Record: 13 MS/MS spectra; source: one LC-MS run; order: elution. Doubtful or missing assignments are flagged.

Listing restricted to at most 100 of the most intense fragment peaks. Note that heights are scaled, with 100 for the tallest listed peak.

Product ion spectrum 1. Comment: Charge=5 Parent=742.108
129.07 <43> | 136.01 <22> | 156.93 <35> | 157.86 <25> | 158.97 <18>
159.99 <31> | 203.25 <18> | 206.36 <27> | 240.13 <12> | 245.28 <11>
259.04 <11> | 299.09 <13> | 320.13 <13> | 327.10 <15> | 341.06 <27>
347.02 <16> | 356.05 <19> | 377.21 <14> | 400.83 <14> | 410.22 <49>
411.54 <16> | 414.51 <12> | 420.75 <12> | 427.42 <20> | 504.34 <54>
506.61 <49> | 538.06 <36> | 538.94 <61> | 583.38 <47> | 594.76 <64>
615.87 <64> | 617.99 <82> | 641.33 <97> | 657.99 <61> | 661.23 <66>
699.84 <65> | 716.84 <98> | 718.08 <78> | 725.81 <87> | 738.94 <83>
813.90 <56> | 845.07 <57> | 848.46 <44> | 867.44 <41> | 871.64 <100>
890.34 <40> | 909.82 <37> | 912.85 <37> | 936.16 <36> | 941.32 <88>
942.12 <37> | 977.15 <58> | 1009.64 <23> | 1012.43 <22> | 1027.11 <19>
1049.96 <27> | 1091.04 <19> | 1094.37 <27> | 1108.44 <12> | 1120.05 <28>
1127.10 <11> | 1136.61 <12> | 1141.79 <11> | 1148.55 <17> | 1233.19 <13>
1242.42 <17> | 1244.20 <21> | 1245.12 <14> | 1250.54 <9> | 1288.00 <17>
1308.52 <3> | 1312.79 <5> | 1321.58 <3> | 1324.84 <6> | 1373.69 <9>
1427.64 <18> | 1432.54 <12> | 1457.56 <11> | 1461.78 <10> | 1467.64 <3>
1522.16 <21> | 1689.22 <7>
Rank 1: no peptide assigned
Precursor neutral mass: 3705.504 Da

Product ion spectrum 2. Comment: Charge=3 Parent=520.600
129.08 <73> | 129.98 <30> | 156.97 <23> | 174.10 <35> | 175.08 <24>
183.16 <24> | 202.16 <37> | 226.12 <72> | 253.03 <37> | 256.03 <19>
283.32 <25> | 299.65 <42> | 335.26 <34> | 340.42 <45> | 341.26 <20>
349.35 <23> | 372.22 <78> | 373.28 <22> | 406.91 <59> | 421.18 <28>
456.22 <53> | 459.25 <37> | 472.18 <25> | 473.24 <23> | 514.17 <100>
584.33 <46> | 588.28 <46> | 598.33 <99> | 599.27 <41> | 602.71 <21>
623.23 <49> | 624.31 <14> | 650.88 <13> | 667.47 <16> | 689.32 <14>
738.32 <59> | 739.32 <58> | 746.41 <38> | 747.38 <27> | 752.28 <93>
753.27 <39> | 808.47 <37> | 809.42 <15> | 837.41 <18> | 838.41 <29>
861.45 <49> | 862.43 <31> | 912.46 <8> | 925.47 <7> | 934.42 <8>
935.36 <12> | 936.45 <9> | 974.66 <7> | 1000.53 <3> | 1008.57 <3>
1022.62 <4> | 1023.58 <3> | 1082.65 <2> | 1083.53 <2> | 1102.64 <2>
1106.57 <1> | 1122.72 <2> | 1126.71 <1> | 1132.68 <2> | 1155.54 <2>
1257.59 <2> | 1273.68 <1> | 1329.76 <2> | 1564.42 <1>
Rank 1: DHPAMAEPLPEPKK
Probability: 95%
Not ruled out: none
Share of listed intensity explained: 37%; Precursor neutral mass: 1558.778 Da
Ion assignments: [(129.08, "y1-18"), (253.03, "b2"), (299.65, "y5^2"), (372.22, "y3"), (373.28, "y3 iso1"), (421.18, "b4"), (472.18, "b13^3"), (598.33, "y5"), (599.27, "y5 iso1"), (623.23, "b6"), (624.31, "b6 iso1"), (752.28, "b7"), (753.27, "b7 iso1"), (808.47, "y7"), (809.42, "y7 iso1"), (934.42, "a9"), (1008.57, "y9")]

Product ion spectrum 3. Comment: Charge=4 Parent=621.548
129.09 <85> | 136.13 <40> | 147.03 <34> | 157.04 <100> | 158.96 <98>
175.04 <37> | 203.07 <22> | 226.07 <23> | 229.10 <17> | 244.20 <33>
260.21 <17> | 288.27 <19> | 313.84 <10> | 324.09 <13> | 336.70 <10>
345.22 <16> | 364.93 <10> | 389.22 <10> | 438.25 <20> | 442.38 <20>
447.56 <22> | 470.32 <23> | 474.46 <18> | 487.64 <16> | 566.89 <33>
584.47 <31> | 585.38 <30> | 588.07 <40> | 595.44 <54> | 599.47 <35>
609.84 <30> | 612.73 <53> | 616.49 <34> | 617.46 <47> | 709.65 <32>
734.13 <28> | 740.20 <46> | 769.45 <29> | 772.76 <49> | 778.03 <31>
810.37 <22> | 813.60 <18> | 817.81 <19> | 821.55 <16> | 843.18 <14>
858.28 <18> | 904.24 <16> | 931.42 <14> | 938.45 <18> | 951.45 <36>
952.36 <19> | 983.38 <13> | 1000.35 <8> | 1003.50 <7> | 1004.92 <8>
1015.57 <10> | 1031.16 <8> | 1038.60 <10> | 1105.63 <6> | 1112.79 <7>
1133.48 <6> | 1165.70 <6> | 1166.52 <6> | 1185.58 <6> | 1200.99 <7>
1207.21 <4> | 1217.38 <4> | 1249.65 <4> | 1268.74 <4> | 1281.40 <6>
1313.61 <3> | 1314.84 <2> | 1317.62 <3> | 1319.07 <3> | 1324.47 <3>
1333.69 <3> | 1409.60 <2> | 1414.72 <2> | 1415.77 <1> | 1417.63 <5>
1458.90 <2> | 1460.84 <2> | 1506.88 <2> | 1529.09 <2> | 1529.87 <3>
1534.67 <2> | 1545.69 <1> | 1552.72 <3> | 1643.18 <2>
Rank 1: no peptide assigned
Precursor neutral mass: 2482.163 Da

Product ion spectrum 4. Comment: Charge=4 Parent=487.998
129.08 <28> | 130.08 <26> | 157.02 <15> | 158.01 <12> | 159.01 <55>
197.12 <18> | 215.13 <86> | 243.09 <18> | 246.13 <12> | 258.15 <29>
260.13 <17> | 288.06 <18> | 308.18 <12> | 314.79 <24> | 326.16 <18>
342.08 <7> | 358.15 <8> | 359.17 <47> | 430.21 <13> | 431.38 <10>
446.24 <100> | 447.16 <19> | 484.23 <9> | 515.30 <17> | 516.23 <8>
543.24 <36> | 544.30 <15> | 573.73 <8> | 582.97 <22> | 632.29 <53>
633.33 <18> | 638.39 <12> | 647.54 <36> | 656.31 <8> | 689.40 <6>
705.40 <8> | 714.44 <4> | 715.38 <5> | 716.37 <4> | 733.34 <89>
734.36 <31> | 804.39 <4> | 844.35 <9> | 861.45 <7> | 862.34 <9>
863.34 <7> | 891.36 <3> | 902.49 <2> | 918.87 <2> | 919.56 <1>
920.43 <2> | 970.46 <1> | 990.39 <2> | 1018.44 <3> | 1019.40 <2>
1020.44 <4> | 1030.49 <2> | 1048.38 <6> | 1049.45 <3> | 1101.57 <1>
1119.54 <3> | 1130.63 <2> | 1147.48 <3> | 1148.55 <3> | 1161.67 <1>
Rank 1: GAEDKFTLDAPDLGQLMK
Probability: 60%
Not ruled out: DVDQKFQEELGAQLEAK selected as M+1 (10%)
Precursor neutral mass: 1947.963 Da
Ion assignments, assuming the first: [(129.08, "b2"), (258.15, "b3"), (260.13, "y2-18 or y4^2"), (484.23, "b5-17"), (573.73, "b11^2"), (689.40, "y6"), (804.39, "y7"), (844.35, "b8-18"), (862.34, "b8"), (1030.49, "b10-18"), (1048.38, "b10"), (1049.45, "b10 iso1")]

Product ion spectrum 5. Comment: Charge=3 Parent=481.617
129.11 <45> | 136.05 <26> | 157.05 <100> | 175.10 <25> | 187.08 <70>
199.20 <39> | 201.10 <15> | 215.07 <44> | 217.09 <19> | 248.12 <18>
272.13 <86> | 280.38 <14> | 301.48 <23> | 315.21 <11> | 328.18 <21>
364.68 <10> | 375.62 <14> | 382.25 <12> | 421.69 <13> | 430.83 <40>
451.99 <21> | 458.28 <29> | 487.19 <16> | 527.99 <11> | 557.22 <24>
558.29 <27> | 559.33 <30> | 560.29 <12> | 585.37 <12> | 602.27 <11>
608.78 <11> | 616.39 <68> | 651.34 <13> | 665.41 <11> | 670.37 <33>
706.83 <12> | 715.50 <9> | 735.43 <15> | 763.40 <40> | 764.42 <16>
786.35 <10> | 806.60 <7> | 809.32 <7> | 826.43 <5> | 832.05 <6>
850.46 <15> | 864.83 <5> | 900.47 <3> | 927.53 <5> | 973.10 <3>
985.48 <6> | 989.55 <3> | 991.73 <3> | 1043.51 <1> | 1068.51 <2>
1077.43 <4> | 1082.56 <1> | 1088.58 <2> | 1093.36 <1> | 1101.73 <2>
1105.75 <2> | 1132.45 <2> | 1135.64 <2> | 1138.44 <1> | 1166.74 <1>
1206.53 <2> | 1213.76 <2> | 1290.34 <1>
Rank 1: KEHYVAIQLLTK
Probability: 55%
Not ruled out: none
Precursor neutral mass: 1441.829 Da
Ion assignments: [(129.11, "y1-18"), (136.05, "immonium Y"), (248.12, "y2"), (364.68, "b6^2"), (421.69, "b7^2"), (558.29, "b4"), (585.37, "y5-17"), (602.27, "y5"), (715.50, "y6"), (786.35, "y7"), (1082.56, "b9")]

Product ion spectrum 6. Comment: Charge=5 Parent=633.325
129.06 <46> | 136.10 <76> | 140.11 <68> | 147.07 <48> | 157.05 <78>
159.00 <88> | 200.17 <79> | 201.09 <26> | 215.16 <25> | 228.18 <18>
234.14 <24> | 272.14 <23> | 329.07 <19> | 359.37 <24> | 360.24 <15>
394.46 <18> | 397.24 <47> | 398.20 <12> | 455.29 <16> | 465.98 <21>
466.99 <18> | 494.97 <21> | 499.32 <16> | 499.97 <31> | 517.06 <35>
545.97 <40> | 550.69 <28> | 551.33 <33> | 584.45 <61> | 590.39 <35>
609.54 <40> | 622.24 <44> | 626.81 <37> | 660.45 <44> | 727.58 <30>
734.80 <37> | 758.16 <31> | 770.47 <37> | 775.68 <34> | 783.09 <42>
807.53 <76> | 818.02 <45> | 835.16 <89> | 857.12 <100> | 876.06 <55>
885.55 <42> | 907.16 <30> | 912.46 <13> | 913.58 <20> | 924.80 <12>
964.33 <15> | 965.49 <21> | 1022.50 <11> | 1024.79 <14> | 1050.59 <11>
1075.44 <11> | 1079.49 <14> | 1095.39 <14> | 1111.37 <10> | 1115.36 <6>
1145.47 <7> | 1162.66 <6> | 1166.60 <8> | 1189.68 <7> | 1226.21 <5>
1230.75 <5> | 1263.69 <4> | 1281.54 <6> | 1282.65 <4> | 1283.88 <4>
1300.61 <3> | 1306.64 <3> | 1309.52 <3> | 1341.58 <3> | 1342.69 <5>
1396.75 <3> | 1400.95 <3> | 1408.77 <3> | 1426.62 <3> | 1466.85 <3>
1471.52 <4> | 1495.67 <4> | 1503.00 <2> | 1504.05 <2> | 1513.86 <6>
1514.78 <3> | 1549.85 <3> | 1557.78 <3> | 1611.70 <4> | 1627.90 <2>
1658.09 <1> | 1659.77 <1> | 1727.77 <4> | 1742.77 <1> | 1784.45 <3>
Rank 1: none found
Precursor neutral mass: 3161.589 Da

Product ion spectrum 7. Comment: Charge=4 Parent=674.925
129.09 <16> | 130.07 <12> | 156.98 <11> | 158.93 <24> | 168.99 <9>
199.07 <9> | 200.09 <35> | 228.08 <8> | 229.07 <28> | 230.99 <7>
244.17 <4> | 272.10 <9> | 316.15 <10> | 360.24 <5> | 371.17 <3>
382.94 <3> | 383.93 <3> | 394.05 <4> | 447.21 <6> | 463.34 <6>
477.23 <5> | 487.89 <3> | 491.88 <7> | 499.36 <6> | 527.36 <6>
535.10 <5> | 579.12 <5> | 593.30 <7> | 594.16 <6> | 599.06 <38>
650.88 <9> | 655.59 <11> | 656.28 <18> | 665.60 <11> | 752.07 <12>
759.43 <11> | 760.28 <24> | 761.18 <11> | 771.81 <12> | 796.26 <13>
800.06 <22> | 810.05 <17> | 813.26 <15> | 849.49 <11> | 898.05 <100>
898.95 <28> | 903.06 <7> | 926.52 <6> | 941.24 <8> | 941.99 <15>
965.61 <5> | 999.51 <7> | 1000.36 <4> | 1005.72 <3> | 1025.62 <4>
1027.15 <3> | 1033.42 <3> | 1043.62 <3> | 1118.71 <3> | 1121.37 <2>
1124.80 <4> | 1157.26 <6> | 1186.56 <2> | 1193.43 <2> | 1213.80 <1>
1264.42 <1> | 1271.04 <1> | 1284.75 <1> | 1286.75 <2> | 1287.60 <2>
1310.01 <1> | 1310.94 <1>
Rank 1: no confident match
Precursor neutral mass: 2695.671 Da

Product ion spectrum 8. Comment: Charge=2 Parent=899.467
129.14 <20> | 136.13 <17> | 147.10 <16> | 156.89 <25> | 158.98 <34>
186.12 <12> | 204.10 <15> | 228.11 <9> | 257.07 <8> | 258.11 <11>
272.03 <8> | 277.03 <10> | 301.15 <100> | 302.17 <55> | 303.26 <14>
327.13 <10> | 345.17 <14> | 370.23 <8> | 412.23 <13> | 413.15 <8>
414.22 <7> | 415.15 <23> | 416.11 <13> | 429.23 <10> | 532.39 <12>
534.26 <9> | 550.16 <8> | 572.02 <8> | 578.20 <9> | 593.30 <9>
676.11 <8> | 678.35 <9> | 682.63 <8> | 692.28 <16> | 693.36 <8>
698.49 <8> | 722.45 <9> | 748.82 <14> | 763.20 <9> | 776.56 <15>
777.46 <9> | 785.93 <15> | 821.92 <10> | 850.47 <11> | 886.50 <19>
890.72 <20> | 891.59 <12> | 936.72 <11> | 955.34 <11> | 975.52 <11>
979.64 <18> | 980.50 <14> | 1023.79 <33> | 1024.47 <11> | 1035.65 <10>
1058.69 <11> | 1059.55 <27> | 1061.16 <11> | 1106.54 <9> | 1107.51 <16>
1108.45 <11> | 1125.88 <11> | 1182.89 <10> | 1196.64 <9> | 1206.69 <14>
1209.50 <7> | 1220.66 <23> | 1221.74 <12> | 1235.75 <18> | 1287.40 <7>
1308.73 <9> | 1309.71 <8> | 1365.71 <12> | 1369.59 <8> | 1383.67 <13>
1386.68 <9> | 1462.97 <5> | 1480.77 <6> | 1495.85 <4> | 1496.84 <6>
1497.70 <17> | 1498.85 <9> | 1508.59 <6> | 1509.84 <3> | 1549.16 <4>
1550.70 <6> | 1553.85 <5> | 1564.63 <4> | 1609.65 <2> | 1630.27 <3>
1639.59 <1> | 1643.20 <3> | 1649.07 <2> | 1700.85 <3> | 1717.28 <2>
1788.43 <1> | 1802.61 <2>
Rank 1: unassigned
Precursor neutral mass: 1796.919 Da

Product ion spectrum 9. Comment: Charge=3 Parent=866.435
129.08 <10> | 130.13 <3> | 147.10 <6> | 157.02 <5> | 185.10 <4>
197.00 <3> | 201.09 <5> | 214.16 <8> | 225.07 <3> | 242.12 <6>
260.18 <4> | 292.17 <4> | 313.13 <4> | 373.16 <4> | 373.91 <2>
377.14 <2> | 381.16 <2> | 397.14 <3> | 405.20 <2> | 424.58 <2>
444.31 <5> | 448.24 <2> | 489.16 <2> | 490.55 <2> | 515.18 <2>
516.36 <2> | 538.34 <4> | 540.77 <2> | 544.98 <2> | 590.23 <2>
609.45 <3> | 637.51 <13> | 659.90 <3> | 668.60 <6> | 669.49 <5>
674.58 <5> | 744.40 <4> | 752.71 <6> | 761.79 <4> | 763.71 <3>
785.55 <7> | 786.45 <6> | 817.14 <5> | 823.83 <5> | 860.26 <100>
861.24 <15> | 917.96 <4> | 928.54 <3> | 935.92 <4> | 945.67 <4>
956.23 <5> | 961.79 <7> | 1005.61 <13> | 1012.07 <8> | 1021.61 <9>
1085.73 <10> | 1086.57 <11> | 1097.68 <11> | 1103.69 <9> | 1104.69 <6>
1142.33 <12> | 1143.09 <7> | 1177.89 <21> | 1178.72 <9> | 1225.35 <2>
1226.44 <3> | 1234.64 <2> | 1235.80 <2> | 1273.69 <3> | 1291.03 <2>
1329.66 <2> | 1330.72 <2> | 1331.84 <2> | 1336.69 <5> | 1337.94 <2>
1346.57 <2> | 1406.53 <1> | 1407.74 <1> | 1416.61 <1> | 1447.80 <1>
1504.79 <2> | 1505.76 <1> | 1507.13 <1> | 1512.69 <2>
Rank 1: unidentified
Precursor neutral mass: 2596.283 Da

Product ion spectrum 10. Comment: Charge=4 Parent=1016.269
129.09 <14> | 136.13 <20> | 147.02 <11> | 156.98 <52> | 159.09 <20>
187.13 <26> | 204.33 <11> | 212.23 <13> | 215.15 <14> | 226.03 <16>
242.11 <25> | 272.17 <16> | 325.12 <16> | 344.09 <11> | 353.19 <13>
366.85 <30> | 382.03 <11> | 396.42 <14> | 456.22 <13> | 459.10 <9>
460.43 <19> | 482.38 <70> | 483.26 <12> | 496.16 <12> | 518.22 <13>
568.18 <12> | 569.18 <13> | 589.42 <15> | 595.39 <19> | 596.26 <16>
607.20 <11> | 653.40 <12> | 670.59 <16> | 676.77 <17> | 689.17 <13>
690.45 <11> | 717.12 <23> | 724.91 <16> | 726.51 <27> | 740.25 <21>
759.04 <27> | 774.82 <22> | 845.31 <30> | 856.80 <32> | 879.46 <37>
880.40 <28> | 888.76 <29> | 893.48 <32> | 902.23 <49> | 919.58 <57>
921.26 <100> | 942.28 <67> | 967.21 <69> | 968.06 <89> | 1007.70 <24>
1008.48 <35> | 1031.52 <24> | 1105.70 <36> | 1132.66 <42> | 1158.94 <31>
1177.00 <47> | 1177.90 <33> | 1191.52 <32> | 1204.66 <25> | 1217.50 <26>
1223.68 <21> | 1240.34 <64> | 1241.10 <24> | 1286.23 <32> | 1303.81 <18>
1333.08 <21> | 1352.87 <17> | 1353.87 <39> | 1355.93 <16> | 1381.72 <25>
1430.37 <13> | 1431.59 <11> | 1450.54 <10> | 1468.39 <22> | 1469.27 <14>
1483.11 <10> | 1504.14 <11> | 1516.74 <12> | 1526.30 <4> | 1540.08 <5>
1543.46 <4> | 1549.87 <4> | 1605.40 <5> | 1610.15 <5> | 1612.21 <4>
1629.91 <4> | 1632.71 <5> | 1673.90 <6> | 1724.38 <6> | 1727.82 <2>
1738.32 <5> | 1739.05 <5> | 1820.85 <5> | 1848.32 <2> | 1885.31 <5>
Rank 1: unidentified
Precursor neutral mass: 4061.047 Da

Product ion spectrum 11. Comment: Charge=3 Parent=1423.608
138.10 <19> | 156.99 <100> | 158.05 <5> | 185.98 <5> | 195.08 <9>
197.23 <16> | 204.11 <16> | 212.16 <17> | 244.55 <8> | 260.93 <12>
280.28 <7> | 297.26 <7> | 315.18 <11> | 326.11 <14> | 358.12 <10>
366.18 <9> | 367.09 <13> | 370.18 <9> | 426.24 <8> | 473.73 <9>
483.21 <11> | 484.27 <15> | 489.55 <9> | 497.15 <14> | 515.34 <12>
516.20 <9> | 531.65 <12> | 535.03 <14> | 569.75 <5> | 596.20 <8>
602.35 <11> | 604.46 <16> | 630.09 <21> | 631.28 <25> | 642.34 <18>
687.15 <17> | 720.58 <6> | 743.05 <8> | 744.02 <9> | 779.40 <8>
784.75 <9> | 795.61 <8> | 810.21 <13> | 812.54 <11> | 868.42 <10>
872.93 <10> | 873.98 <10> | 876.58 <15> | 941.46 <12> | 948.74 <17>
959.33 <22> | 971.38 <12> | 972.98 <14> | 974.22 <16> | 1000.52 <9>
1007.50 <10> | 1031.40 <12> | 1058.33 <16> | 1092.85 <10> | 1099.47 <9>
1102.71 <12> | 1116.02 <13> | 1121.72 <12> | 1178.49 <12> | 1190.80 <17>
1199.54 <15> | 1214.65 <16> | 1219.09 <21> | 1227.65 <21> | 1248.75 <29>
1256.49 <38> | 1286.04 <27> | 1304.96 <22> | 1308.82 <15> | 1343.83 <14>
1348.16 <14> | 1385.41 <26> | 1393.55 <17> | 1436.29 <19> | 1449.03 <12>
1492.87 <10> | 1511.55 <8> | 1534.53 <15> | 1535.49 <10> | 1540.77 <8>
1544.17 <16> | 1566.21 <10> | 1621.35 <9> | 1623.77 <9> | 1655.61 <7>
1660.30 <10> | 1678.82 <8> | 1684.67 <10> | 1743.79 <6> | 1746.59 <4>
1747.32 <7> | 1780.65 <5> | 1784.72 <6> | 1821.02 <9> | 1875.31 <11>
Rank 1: unknown
Precursor neutral mass: 4267.802 Da

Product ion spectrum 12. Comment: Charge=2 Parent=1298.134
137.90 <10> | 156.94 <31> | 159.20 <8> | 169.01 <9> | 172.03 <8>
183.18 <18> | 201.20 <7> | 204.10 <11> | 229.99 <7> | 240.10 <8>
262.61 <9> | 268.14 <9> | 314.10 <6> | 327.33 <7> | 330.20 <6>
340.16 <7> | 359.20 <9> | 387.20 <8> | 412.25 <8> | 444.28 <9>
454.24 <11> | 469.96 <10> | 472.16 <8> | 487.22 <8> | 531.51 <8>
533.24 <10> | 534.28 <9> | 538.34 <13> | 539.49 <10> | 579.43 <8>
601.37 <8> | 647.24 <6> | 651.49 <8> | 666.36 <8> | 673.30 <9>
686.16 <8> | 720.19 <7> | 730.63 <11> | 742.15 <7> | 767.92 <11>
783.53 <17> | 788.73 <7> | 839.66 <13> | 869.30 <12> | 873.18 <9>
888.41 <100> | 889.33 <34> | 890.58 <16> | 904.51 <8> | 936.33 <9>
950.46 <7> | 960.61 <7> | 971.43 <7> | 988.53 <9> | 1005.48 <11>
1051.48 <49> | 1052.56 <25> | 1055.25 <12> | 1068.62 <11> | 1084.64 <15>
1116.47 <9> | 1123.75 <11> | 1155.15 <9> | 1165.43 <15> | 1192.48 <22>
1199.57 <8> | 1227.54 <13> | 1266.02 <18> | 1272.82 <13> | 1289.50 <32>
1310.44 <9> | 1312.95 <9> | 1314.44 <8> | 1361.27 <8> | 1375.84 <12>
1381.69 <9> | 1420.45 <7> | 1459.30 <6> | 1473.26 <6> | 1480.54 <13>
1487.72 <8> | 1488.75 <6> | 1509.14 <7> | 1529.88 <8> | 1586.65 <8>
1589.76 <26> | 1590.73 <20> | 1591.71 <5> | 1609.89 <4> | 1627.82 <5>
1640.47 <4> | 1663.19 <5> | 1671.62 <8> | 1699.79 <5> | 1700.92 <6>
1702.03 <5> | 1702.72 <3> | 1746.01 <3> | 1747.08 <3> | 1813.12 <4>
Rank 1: no peptide assigned
Precursor neutral mass: 2594.253 Da

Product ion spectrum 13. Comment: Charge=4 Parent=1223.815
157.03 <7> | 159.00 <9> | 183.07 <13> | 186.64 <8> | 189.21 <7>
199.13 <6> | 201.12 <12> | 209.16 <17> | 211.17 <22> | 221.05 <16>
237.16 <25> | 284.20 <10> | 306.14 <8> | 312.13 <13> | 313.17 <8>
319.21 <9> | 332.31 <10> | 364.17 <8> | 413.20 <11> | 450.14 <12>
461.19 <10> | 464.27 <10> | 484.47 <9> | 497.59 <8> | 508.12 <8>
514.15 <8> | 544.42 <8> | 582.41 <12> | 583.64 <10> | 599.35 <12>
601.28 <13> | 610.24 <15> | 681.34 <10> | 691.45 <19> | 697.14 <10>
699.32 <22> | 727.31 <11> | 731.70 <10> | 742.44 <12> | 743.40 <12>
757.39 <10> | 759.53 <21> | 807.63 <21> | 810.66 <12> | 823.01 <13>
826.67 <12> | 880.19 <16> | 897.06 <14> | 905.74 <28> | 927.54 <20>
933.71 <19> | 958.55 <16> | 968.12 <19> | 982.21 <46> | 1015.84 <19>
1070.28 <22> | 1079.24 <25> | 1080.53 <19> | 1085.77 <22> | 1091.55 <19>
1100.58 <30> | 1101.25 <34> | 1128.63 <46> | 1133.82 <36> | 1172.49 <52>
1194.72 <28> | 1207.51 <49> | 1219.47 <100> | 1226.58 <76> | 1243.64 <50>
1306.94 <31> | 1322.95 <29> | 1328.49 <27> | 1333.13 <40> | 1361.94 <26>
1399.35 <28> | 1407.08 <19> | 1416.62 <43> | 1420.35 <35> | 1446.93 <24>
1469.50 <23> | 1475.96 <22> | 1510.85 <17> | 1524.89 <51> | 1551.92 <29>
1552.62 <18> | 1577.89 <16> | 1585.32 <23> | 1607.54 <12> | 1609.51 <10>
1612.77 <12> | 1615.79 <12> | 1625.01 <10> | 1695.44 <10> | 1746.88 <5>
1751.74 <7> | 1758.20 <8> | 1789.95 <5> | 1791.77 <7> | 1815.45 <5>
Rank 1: no reliable match
Precursor neutral mass: 4891.231 Da

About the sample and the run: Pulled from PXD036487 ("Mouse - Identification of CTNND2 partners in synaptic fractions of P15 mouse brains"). Sample: Mus musculus. The study seeks binding partners of the synaptic protein CTNND2 (delta-catenin) in developing synapses. Synaptic membrane fractions from postnatal day 15 mouse brains were immunoprecipitated with an anti-CTNND2 antibody or control rabbit IgG, and the bound proteins were identified by LC-MS/MS. Sample conditions: strain: Swiss; material: brain synaptic membrane fraction; time: postnatal day 15. The protein sample was treated with trypsin for digestion. Which instrument and fragmentation? Orbitrap Fusion and HCD. Fragment masses are of low resolution, good to about 0.5 m/z.